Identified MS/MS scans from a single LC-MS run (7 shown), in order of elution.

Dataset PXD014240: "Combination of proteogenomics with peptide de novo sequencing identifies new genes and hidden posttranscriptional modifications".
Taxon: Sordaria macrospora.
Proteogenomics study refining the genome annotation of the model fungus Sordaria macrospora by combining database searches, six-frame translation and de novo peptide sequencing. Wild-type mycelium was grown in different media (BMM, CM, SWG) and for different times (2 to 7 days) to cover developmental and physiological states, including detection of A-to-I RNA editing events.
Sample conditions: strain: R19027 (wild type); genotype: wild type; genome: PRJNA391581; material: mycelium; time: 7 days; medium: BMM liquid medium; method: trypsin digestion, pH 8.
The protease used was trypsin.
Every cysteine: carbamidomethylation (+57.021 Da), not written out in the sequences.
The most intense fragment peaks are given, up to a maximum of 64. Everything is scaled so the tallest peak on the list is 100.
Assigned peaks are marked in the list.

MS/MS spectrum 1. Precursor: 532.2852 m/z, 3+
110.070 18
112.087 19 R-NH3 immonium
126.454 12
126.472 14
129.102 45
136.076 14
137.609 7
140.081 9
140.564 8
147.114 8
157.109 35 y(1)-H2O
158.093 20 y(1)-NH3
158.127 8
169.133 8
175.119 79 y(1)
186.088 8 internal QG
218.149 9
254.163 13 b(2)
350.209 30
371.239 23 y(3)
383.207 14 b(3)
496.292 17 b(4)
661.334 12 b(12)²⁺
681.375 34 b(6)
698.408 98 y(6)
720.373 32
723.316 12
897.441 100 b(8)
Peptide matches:
* RPELQGTDNGRPVR | 99%
Cleavages seen: 8 of 13
Source protein: Uncharacterized protein (SMACR_08586, A0A8S8ZXX3)
Species: Sordaria macrospora
Order not fixed by the main ion series: R1-P2, Q5-G6, T7-D8, N9-R11

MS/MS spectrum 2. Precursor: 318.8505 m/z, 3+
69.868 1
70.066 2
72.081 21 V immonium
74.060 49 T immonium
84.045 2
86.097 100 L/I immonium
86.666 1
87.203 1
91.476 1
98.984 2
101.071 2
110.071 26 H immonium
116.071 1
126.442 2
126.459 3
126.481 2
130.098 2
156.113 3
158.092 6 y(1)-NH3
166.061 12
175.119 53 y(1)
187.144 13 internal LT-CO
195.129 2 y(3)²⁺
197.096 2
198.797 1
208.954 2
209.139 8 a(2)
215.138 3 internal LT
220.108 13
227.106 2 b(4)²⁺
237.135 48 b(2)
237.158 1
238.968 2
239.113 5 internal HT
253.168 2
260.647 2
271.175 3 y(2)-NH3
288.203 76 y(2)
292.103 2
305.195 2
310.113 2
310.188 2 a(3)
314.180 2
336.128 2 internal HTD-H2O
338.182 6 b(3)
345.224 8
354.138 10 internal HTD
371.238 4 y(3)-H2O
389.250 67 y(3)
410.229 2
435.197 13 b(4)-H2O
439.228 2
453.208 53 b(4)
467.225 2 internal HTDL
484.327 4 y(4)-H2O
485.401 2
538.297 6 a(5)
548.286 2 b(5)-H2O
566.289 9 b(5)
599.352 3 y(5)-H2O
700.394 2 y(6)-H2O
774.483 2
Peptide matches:
* VHTDLTIR | 99%
Cleavages seen: 6 of 7
Source protein: Protein DOM34 homolog (SMACR_09218, A0A8S8ZEQ6)
Species: Sordaria macrospora
Order not fixed by the main ion series: V1-H2

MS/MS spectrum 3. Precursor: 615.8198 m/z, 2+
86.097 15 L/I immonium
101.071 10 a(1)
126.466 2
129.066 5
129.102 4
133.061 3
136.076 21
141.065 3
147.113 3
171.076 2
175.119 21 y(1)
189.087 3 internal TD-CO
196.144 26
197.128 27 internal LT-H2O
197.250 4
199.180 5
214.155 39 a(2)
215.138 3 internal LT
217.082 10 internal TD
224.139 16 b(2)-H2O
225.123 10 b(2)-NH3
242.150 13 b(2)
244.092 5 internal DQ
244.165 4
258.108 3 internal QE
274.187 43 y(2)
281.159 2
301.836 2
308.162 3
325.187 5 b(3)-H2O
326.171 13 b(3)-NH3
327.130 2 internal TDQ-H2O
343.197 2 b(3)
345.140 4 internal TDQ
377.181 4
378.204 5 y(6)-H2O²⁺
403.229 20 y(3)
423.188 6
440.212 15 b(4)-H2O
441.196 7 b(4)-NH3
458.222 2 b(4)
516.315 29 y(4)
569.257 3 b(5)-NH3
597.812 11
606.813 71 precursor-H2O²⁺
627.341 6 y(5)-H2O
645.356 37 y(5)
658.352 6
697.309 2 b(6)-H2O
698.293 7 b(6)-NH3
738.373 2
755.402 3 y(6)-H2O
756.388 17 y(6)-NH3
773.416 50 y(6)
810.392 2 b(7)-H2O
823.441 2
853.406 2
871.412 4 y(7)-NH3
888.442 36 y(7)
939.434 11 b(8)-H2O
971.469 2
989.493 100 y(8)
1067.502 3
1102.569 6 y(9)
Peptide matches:
* QLTDQELEVR | 99%
Cleavages seen: 9 of 9
Source protein: Involucrin repeat protein (SMACR_04816, A0A8S8ZXQ8)
Species: Sordaria macrospora
Order not fixed by the main ion series: none

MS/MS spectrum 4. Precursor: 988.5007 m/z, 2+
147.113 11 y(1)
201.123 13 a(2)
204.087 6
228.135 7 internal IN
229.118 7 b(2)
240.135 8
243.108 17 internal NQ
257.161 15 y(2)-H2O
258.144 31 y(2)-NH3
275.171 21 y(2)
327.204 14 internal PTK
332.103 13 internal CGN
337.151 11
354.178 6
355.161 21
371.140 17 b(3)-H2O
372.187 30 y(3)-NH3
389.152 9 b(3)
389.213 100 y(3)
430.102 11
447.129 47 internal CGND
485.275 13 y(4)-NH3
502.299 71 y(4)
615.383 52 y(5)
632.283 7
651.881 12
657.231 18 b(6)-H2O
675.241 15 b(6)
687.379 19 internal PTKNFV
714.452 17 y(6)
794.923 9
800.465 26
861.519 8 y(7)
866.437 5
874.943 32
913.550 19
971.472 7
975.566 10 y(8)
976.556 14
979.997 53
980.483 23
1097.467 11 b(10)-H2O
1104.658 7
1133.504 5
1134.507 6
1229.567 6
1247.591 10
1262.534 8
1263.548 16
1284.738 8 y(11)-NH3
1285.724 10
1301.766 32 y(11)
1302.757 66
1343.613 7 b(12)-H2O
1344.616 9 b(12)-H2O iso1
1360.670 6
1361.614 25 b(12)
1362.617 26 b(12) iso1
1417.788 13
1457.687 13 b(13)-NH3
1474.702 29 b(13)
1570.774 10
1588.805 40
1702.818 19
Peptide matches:
* EVCGNDPTKNFVIINQK | 99%
Cleavages seen: 11 of 16
Source protein: T-complex protein 1 subunit zeta (SMACR_06051, A0A8S8ZLC5)
Species: Sordaria macrospora
Order not fixed by the main ion series: E1-V2, G4-D6, P7-K9

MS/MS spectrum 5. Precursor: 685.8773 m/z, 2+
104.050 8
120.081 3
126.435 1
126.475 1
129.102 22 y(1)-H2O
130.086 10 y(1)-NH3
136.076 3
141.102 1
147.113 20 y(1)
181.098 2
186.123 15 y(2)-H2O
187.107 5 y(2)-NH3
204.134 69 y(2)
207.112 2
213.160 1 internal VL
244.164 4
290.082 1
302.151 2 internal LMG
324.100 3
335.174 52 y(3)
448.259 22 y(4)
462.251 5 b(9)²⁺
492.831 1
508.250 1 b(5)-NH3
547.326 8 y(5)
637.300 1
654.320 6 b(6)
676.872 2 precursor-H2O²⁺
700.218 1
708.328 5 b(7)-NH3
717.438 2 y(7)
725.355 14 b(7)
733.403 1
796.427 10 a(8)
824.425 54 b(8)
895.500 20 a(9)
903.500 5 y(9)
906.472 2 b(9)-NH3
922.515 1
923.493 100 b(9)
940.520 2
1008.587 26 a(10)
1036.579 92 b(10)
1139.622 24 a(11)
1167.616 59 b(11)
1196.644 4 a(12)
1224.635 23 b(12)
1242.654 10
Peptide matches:
* (pyro)-QSLRGEAVVLMGK | 99%
Cleavages seen: 8 of 12
Source protein: 60S acidic ribosomal protein P0 (SMACR_00356, A0A8S8ZQ76)
Species: Sordaria macrospora
Order not fixed by the main ion series: Q1-R4, G5-E6

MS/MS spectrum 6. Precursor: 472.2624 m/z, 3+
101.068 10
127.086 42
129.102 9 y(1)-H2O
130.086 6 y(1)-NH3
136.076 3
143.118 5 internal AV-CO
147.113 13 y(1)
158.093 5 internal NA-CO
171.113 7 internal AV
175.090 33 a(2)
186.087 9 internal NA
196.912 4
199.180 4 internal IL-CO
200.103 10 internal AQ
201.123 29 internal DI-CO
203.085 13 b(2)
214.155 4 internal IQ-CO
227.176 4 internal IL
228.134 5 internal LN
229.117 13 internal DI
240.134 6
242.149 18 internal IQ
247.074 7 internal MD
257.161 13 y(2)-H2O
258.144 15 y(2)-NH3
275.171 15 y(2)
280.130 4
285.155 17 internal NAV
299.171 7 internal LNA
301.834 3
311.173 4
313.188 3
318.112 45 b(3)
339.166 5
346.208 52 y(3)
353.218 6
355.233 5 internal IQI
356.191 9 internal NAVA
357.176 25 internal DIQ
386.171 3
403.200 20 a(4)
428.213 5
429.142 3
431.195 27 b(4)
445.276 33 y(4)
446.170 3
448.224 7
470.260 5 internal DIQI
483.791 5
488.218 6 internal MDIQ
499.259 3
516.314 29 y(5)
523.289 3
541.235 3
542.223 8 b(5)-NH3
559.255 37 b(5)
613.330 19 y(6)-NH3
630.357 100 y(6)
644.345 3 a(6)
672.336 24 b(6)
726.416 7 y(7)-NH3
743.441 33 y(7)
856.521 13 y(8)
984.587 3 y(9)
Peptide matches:
* AMDIQILNAVAQK | 99%
Cleavages seen: 11 of 12
Source protein: RNB domain-containing protein (SMACR_07544, A0A8S8ZWR5)
Species: Sordaria macrospora
Order not fixed by the main ion series: A1-M2

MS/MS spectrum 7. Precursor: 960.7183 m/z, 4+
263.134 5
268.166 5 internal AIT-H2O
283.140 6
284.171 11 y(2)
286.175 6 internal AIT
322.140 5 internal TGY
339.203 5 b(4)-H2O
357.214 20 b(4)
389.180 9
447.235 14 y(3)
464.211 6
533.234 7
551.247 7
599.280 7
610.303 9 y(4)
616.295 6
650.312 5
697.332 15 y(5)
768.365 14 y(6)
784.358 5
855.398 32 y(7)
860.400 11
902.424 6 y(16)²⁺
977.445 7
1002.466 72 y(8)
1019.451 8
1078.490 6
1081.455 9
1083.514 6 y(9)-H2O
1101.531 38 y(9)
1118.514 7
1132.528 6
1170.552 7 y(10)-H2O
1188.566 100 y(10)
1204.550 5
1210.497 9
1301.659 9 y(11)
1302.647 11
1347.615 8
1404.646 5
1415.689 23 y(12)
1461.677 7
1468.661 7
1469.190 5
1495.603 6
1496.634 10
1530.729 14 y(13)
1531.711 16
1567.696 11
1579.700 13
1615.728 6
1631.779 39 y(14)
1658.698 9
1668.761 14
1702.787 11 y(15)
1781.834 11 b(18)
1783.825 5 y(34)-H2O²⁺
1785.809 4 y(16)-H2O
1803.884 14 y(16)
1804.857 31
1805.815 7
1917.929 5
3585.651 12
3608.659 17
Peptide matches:
* AAITGYSAAVGYHAPTYSAAITATDNLSVFSASYYHK | 90%
Cleavages seen: 17 of 36
Source protein: Mitochondrial outer membrane protein porin (SMACR_05582, A0A8S8ZFN7)
Species: Sordaria macrospora
Order not fixed by the main ion series: A1-T4, G5-S18, A19-I21, H36-K37